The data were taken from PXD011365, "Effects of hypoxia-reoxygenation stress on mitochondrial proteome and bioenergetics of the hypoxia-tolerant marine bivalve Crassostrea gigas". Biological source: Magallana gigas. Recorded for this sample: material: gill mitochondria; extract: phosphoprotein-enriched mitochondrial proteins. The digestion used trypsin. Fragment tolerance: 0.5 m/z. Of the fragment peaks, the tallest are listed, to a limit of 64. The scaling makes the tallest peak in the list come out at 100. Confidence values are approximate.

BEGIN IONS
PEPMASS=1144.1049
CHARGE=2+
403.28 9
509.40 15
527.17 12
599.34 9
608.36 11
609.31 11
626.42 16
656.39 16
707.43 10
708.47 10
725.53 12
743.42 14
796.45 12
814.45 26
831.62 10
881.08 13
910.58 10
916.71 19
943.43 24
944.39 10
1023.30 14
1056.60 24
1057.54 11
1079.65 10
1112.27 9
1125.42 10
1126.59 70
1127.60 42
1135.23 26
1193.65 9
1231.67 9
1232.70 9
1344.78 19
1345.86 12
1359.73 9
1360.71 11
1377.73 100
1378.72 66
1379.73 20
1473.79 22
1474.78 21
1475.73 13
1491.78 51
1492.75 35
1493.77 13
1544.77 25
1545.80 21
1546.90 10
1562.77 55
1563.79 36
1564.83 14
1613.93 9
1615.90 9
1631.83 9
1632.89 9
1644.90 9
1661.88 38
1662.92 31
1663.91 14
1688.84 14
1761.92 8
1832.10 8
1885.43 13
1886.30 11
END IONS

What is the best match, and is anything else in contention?
#1 EINVAVVANPSHLEASGPVAQGK (prob. 0.99)

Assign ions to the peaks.
y4 403.28; b5-18 509.40; b5 527.17; y6 599.34; b6-18 608.36; b6 626.42; y7 656.39; b7-18 707.43; b7 725.53; y8 743.42; b8 796.45; y9 814.45; y17(2+) 831.62; y18(2+) 881.08; b9 910.58; y19(2+) 916.71; y10 943.43; y10 isotope 944.39; y21(2+) 1023.30; y11 1056.60; y11 isotope 1057.54; y22(2+) 1079.65; p-18(2+) 1135.23; y12 1193.65; b12 1231.67; b13 1344.78; b13 isotope 1345.86; y14-18 1359.73; y14-17 1360.71; y14 1377.73; y14 isotope 1378.72; b14 1473.79; y15 1491.78; y15 isotope 1492.75; b15 or y16-18 1544.77; y16 1562.77; y16 isotope 1563.79; b16-18 1613.93; b16 1631.83; b16 isotope 1632.89; y17-17 1644.90; y17 1661.88; y17 isotope 1662.92; b17 1688.84; y19 1832.10